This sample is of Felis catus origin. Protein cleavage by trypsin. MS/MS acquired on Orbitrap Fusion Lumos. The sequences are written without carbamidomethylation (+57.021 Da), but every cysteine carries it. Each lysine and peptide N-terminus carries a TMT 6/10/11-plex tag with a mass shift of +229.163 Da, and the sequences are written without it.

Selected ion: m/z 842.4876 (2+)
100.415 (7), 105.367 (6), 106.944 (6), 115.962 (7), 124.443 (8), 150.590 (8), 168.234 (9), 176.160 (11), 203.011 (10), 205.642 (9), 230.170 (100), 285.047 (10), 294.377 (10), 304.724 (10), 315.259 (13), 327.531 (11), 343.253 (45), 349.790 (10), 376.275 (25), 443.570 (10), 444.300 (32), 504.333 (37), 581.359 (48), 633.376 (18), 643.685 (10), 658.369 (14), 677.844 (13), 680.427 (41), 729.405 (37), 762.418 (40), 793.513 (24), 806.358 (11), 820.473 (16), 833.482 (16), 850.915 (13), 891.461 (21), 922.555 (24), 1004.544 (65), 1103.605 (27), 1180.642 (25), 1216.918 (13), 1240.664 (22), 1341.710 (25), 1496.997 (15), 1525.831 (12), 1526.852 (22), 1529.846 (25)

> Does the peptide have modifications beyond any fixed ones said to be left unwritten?
Nope.

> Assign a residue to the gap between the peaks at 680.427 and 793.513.
gap=113.086; residue=leucine or isoleucine (L/I); residue mass=113.084

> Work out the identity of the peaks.
230.17 cleaved tag, 315.26 a1, 343.25 b1, 376.28 y1, 444.30 b2, 504.33 y2, 581.36 b3, 633.38 y3, 680.43 b4, 762.42 y4, 793.51 b5, 833.48 prec-H2O 2+, 891.46 y5, 922.56 b6, 1004.54 y6, 1103.61 y7, 1180.64 b8, 1240.66 y8, 1341.71 y9

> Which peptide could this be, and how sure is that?
LTHVLEEEQK
Certainty: high, 99%
Other possibilities: none

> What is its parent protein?
Ubiquinone biosynthesis protein (COQ9, A0ABI7VW78), residues 255 to 264.